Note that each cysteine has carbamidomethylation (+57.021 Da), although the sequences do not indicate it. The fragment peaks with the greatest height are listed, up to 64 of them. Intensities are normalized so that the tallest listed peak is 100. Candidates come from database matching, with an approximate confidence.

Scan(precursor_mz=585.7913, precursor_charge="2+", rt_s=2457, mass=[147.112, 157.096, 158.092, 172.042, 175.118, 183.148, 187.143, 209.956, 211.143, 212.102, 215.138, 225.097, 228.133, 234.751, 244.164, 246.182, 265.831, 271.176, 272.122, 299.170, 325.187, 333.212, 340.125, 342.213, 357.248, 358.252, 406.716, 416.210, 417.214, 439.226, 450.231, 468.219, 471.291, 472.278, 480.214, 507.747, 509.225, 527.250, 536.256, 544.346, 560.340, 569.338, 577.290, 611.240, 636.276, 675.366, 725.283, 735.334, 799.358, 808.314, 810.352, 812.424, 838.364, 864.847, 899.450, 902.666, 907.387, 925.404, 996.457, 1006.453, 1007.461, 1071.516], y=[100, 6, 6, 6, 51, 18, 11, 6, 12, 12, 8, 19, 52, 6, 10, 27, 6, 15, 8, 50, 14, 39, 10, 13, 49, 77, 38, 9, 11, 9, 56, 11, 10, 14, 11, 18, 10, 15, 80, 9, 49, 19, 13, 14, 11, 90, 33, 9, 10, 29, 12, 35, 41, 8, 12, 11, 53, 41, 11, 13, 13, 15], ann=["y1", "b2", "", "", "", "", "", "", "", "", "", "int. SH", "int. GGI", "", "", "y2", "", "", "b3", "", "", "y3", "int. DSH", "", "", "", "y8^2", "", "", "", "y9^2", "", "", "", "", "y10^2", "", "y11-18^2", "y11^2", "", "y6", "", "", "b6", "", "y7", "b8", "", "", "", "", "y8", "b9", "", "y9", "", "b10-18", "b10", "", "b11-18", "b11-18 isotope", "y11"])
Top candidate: VGDSHN[Deamidated]GGISVK
Match probability: 0.99
Formula: C48H79N15O19 | Intensity explained: 59% | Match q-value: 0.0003 | Organism: Bdellovibrio bacteriovorus | Stretches of unproven order: none

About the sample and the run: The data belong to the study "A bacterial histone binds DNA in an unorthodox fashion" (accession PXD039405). The sample: organism: Bdellovibrio bacteriovorus; material: cells; extract: whole cell extract; method: Q Exactive, HCD, 120 min gradient. Cleavage enzyme: trypsin. MS/MS fragmentation: HCD.